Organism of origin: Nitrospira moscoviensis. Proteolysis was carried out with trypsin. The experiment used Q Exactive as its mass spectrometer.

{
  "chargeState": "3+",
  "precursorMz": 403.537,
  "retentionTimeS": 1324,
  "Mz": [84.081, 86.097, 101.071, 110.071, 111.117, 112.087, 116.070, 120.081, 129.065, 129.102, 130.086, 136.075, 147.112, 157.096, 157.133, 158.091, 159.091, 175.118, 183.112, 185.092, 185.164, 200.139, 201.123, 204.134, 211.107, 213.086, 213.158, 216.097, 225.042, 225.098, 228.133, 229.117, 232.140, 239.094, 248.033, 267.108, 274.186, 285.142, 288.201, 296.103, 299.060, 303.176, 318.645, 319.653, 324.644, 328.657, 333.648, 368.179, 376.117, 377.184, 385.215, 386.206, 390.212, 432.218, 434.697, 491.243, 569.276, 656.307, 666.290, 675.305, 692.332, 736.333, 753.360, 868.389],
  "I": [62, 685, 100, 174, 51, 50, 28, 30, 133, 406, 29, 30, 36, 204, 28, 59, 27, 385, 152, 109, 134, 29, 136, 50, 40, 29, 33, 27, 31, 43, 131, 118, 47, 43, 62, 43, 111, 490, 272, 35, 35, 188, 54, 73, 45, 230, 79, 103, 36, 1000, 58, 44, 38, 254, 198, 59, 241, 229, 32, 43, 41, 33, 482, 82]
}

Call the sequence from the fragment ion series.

The precursor m/z of 403.537 at charge 3+ translates to a neutral mass of 1207.589 Da.

Take water plus a proton (19.018) as the start and read the y series from the C-terminus:
y1 175.118: +156.100 = R
y2 232.140: +57.022 = G
y3 303.176: +71.036 = A
y4 432.218: +129.042 = E
y5 569.276: +137.058 = H
y6 656.307: +87.031 = S
y7 753.360: +97.053 = P
y8 868.389: +115.029 = D
From the last y ion to the intact peptide (MH+): 340.21 = residues left unassigned

b series, reading in from the N-terminus, initial value a proton (1.007):
b? 129.065: +128.058 = a gap that fits Q, or A + G (order open)
b? 228.133: +99.068 = V

Given the precursor mass, the b ion at 228.133 and the y ion at 868.389 break bonds that are 113.08 apart: L/I

That gives {128.058}VLDPSHEAGR; these steps do not settle the rest. I and L are not distinguished.

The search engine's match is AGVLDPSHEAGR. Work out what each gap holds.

128.058 = AG (calculated 128.059)
Total: 1207.595 Da calculated, 1207.589 Da from the precursor.

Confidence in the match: 0.99
Ion assignments: 175.12 is y1; 232.14 is y2; 303.18 is y3; 432.22 is y4; 569.28 is y5; 285.14 is y5^2; 656.31 is y6; 328.66 is y6^2; 753.36 is y7; 377.18 is y7^2; 868.39 is y8; 434.70 is y8^2; 491.24 is y9^2; 129.07 is b2; 228.13 is b3; 158.09 is y1-NH3; 319.65 is y6-H2O^2; 736.33 is y7-NH3; 368.18 is y7-H2O^2; 101.07 is a2; 200.14 is a3; 129.10 is int. GV-CO; 157.10 is int. GV; 185.09 is int. PS; 185.16 is int. VL-CO; 201.12 is int. LD-CO; 213.09 is int. DP; 213.16 is int. VL; 225.10 is int. SH; 229.12 is int. LD; 267.11 is int. HE; 86.10 is immonium L/I; 110.07 is immonium H; 112.09 is immonium R-NH3